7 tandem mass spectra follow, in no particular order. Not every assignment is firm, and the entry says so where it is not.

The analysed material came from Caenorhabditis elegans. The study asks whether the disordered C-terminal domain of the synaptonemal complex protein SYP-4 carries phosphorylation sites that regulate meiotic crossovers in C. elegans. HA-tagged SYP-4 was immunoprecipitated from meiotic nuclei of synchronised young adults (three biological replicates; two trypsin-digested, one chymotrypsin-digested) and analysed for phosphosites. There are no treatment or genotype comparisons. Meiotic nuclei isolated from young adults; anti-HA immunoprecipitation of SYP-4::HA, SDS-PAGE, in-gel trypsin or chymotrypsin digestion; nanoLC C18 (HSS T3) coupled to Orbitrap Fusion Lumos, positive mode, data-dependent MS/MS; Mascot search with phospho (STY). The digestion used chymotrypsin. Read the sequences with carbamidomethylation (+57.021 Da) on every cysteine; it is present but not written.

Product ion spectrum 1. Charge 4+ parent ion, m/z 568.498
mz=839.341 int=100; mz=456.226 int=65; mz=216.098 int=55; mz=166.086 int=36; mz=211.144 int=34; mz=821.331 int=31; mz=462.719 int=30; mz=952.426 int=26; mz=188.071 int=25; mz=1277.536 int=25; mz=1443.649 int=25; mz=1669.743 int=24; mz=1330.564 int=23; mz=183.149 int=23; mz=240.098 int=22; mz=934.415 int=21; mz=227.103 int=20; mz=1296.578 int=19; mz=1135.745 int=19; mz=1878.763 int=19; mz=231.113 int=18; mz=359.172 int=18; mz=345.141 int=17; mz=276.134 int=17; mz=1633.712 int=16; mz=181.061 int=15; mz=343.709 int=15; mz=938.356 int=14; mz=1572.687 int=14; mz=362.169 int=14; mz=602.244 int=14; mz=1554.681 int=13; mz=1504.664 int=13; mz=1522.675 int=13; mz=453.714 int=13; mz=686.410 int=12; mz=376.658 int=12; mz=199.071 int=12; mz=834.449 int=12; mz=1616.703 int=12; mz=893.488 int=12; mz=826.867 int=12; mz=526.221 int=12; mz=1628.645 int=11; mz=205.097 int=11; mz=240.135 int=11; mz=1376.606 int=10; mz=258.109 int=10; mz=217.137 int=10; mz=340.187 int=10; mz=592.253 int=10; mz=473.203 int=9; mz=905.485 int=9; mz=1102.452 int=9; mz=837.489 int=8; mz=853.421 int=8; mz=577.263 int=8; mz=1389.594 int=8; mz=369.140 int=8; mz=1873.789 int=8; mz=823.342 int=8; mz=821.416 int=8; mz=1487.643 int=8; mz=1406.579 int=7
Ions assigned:
166.09 → y_1
1102.45 → y_9
1330.56 → y_11
1443.65 → y_12
1572.69 → y_13
1669.74 → y_14
216.10 → b_2
345.14 → b_3
473.20 → b_4
602.24 → b_5
1878.76 → b_16
276.13 → y_2-H2O
1554.68 → y_13-H2O
826.87 → y_14-NH3^2
199.07 → b_2-NH3
340.19 → int(PEI)
Rank 1: SQEQEPEIVEKQADNDVQF and a calcium ion in place of two protons (+37.947 Da), position not fixed by the fragments, probability 90%

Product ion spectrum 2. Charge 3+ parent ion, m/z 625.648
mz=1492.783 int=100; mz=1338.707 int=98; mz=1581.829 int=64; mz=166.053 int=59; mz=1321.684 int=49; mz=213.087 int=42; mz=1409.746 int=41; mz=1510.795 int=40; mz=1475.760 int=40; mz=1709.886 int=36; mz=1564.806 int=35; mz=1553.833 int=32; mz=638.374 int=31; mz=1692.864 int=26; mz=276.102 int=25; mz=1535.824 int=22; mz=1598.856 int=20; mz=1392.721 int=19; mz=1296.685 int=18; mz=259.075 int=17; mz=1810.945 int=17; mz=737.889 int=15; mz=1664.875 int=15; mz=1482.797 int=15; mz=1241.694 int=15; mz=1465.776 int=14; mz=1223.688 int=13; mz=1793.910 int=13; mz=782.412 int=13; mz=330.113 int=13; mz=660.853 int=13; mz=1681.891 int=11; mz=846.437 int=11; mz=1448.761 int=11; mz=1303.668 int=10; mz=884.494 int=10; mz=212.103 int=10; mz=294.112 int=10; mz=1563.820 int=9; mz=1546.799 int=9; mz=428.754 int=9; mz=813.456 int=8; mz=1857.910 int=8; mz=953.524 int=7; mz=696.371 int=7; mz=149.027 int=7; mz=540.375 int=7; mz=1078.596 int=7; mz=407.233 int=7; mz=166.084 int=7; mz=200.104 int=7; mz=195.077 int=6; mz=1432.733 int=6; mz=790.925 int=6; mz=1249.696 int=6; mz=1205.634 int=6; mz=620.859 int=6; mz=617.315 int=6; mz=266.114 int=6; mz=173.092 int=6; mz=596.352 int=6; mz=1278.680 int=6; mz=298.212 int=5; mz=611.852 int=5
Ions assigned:
166.05 → y_1
294.11 → y_2
638.37 → b_5
1223.69 → b_10
1338.71 → b_11
1409.75 → b_12
1510.80 → b_13
1581.83 → b_14
1709.89 → b_15
276.10 → y_2-H2O
1078.60 → b_9-NH3
1321.68 → b_11-NH3
660.85 → b_11-H2O^2
1392.72 → b_12-NH3
696.37 → b_12-H2O^2
1492.78 → b_13-H2O
1563.82 → b_14-H2O
1564.81 → b_14-NH3
782.41 → b_14-H2O^2
1692.86 → b_15-NH3
846.44 → b_15-H2O^2
1482.80 → a_13
1553.83 → a_14
1681.89 → a_15
173.09 → int(AT)
200.10 → int(AQ)
213.09 → int(PD)
Rank 1: RLRPDRVAMQDATAQM[+15.9949], probability 90%
Modified residues: oxidation on M16 | Elemental formula: C75H131N27O25S2 | Share of listed intensity explained: 67% | Bonds covered: 7 of 15 | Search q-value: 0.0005 | Specificity: one end was not made by the enzyme

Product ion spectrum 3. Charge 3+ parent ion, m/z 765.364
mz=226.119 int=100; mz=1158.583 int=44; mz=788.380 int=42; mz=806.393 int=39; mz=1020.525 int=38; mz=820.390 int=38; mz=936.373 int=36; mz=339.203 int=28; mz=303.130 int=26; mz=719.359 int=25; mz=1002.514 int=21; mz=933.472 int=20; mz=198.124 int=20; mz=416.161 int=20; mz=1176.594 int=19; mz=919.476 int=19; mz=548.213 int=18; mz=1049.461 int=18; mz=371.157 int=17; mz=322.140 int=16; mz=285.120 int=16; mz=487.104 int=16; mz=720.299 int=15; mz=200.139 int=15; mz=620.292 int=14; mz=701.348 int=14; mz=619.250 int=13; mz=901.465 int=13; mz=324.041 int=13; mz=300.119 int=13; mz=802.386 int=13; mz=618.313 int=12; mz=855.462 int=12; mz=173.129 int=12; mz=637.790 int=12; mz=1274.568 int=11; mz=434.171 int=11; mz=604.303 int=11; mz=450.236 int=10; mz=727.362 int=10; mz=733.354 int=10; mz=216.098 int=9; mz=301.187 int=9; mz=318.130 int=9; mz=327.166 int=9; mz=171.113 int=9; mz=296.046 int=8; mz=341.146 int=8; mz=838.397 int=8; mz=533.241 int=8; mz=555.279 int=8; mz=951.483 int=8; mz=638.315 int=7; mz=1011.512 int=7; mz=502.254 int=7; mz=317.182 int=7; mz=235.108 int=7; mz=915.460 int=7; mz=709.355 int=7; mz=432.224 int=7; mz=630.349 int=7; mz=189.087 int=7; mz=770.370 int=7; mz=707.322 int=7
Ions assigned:
548.21 → y_4
619.25 → y_5
720.30 → y_6
936.37 → y_8
1049.46 → y_9
1274.57 → y_11
637.79 → y_11^2
189.09 → b_2
317.18 → b_3
620.29 → b_6
719.36 → b_7
806.39 → b_8
919.48 → b_9
1020.53 → b_10
235.11 → y_2-H3PO4
322.14 → y_3-H3PO4
450.24 → y_4-H3PO4
838.40 → y_8-H3PO4
951.48 → y_9-H3PO4
1176.59 → y_11-H3PO4
701.35 → b_7-H2O
901.47 → b_9-H2O
1002.51 → b_10-H2O
502.25 → b_10-NH3^2
198.12 → int(PQ-CO)
200.14 → int(AK)
226.12 → int(PQ)
300.12 → int(SET-H2O)
301.19 → int(TAK)
318.13 → int(SET)
327.17 → int(TPQ)
339.20 → int(PQI)
555.28 → int(PQISE)
Rank 1: TSKSSEVSITPQISETAKSS[+79.9663]F, probability 75%; alternatively TSKSSEVSITPQISETAKS[+79.9663]SF, probability 20%
Same sequence; the site is what is uncertain.

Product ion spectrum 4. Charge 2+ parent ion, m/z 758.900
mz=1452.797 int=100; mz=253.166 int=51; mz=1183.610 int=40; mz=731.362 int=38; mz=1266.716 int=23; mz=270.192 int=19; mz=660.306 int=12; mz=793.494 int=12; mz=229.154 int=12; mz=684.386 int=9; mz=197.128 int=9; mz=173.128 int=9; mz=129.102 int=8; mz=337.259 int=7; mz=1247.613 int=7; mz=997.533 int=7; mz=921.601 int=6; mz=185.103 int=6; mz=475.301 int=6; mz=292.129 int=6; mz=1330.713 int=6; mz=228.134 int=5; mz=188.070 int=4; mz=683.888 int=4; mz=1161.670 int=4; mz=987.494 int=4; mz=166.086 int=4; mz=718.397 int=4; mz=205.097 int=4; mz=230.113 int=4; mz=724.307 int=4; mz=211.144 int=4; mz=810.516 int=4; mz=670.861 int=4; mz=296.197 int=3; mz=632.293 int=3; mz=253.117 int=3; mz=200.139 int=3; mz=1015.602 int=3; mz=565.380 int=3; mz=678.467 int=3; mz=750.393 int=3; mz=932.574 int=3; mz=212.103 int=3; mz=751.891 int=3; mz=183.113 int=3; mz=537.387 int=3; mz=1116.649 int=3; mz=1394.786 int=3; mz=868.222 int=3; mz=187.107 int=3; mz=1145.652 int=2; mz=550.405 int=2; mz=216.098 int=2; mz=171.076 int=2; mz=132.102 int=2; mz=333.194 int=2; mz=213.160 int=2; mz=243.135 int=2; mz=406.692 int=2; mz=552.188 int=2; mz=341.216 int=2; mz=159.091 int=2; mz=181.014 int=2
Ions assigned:
205.10 → y_1
292.13 → y_2
724.31 → y_5
1247.61 → y_10
270.19 → b_2
565.38 → b_5
678.47 → b_6
793.49 → b_7
475.30 → b_8^2
660.31 → y_5-CH4SO
987.49 → y_8-CH4SO
1183.61 → y_10-CH4SO
253.17 → b_2-NH3
932.57 → b_8-NH3
1161.67 → b_10-CH4SO
537.39 → a_5
750.39 → precursor-NH3^2
296.20 → int(PVV)
159.09 → immonium W
Rank 1: IRPVVIDRM[+15.9949]ESW, probability 99%
Modified residues: oxidation on M9 | Elemental formula: C67H109N19O19S | Share of listed intensity explained: 36% | Bonds covered: 7 of 11 | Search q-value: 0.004 | Specificity: one end was not made by the enzyme

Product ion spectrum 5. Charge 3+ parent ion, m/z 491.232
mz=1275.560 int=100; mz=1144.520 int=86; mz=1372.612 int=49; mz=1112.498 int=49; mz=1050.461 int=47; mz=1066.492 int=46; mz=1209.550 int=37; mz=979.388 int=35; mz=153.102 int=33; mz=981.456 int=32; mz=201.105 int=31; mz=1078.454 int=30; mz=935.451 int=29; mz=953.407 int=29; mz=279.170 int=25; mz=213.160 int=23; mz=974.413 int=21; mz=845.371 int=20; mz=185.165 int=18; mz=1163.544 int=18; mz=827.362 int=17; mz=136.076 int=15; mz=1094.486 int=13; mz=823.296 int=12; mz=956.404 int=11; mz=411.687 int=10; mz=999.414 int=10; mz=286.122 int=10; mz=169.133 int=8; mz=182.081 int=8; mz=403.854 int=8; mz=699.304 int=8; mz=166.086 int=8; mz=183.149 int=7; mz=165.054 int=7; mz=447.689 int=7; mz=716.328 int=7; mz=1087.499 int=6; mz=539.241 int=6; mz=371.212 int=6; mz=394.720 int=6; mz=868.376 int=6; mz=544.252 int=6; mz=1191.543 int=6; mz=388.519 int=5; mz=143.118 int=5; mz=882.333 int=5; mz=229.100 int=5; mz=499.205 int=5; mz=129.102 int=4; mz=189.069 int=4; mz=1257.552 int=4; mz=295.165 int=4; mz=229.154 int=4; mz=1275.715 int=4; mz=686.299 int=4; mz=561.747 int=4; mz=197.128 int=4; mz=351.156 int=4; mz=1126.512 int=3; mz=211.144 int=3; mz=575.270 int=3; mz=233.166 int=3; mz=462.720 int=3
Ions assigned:
182.08 → y_1
295.17 → y_2
845.37 → y_7
974.41 → y_8
1087.50 → y_9
1144.52 → y_10
1275.56 → y_11
1372.61 → y_12
197.13 → b_2
1078.45 → b_10
827.36 → y_7-H2O
956.40 → y_8-H2O
1126.51 → y_10-H2O
1257.55 → y_11-H2O
169.13 → a_2
1050.46 → a_10
286.12 → int(PMG)
136.08 → immonium Y
Rank 1: VPMGIEEQVGVIY, carrying a calcium ion in place of two protons (+37.947 Da) at an undetermined site, probability 90%

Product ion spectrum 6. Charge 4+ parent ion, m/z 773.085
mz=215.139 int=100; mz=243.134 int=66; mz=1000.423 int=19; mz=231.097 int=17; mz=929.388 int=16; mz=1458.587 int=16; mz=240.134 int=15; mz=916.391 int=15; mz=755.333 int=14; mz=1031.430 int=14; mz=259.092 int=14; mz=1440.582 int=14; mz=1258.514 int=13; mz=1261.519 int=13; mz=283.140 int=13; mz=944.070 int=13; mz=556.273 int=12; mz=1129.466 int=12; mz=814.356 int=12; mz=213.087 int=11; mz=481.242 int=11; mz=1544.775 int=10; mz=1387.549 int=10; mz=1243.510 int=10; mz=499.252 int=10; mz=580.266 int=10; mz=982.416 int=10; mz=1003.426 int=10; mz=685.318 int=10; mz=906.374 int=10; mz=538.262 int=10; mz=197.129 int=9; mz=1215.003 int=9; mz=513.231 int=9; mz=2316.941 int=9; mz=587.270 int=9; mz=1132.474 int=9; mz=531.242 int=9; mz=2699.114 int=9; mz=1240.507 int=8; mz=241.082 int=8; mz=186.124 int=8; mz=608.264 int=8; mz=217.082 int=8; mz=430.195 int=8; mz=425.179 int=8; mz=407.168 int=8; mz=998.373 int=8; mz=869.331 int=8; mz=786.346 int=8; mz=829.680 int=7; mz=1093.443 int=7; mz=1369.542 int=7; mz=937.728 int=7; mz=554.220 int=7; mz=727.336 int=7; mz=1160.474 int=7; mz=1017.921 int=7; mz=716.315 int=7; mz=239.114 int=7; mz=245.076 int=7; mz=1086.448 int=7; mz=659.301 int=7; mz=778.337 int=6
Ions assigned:
499.25 → y_4
556.27 → y_5
685.32 → y_6
814.36 → y_7
929.39 → y_8
1000.42 → y_9
1129.47 → y_10
1258.51 → y_11
1387.55 → y_12
1458.59 → y_13
2316.94 → y_22
243.13 → b_2
481.24 → y_4-H2O
538.26 → y_5-H2O
982.42 → y_9-H2O
1240.51 → y_11-H2O
1369.54 → y_12-H2O
1440.58 → y_13-H2O
1086.45 → y_20-NH3^2
1215.00 → y_23-NH3^2
215.14 → a_2
186.12 → int(GK)
213.09 → int(ET-H2O)
217.08 → int(TN[+0.9840])
231.10 → int(ET)
239.11 → int(HT)
241.08 → int(EE-H2O)
245.08 → int(DE)
259.09 → int(EE)
425.18 → int(EGHT)
430.20 → int(N[+0.9840]GKE)
Rank 1: LETN[+0.9840]GKEGAGASEEEKAEEEADEEGHTEL, probability 50%

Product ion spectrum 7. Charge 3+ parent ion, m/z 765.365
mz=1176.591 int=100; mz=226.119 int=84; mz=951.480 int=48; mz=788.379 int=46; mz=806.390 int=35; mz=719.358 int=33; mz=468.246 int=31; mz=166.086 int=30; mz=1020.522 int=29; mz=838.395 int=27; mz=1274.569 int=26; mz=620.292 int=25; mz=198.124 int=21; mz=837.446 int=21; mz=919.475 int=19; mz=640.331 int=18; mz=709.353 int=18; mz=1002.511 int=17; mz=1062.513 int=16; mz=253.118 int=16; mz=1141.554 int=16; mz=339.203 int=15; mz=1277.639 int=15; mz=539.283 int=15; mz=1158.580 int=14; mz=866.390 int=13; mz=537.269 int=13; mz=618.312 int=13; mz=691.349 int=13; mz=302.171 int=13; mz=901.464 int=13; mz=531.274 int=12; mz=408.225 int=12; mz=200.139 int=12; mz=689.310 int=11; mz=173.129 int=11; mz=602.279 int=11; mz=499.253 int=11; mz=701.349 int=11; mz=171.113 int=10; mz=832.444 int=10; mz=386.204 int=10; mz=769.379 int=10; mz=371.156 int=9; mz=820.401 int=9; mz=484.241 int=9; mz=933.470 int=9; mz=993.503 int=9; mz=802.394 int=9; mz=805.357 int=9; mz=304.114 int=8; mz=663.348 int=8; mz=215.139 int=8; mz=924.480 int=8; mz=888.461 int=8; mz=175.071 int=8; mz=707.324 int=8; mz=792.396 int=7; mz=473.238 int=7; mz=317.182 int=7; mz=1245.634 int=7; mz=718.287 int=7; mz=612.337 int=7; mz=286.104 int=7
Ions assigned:
166.09 → y_1
253.12 → y_2
468.25 → y_4
539.28 → y_5
640.33 → y_6
769.38 → y_7
1274.57 → y_11
317.18 → b_3
620.29 → b_6
719.36 → b_7
806.39 → b_8
919.48 → b_9
1020.52 → b_10
1245.63 → b_12
838.40 → y_8-H3PO4
951.48 → y_9-H3PO4
1176.59 → y_11-H3PO4
1277.64 → y_12-H3PO4
386.20 → b_4-H2O
473.24 → b_5-H2O
602.28 → b_6-H2O
701.35 → b_7-H2O
901.46 → b_9-H2O
1002.51 → b_10-H2O
175.07 → int(SS)
198.12 → int(PQ-CO)
200.14 → int(AK)
215.14 → int(IT)
226.12 → int(PQ)
286.10 → int(SSE-H2O)
302.17 → int(SIT)
304.11 → int(SSE)
339.20 → int(PQI)
Rank 1: TSKSSEVSITPQIS[+79.9663]ETAKSSF, probability 99%
Modified residues: phosphorylation on S14 | Elemental formula: C94H157N24O40P | Share of listed intensity explained: 66% | Bonds covered: 13 of 20 | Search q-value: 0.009